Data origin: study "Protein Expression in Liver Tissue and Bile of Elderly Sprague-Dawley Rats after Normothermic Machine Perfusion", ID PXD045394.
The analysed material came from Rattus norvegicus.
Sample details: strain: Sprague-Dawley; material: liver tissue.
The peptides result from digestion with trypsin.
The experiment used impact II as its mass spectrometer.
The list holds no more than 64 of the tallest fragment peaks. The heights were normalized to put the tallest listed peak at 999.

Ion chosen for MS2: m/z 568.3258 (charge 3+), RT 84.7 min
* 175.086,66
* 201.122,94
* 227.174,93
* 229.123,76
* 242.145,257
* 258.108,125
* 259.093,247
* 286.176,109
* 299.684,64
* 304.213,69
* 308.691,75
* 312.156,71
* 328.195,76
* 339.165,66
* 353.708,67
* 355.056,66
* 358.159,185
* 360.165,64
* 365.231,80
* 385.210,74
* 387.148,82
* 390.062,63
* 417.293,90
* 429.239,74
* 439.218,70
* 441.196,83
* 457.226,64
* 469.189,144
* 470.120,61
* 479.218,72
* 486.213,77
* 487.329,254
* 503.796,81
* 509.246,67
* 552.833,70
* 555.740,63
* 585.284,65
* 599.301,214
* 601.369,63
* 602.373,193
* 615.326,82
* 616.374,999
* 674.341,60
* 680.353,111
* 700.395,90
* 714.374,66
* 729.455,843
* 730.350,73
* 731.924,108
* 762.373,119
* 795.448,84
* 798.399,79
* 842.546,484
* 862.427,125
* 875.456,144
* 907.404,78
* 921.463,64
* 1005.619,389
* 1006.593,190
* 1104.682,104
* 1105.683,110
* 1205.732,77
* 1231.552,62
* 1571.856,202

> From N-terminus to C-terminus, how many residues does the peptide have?
Length: 14 residues.

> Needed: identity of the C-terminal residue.
K, lysine.

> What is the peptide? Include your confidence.
1. IQEEVVYLLEALRK (prob. 0.99)

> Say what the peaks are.
487.329 -> y4, 616.374 -> y5, 308.691 -> y5^2, 729.455 -> y6, 365.231 -> y6^2, 842.546 -> y7, 1005.619 -> y8, 1104.682 -> y9, 552.833 -> y9^2, 602.373 -> y10^2, 795.448 -> y13^2, 242.145 -> b2, 599.301 -> b5, 299.684 -> y5-H2O^2, 1571.856 -> y13-H2O, 680.353 -> b6-H2O, 227.174 -> LL internal, 258.108 -> QE internal, 259.093 -> EE internal, 358.159 -> EEV internal, 387.148 -> QEE internal, 457.226 -> EEVV internal, 486.213 -> QEEV internal, 1105.683 -> y9+i

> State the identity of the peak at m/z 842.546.
The m/z 842.546 peak is y7, meaning the last 7 residues (LLEALRK), charge 1+.

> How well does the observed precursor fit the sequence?
Using the theoretical m/z of 568.3295, one obtains an error of -6.4 ppm.

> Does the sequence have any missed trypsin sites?
Count: 1. Location: after R13.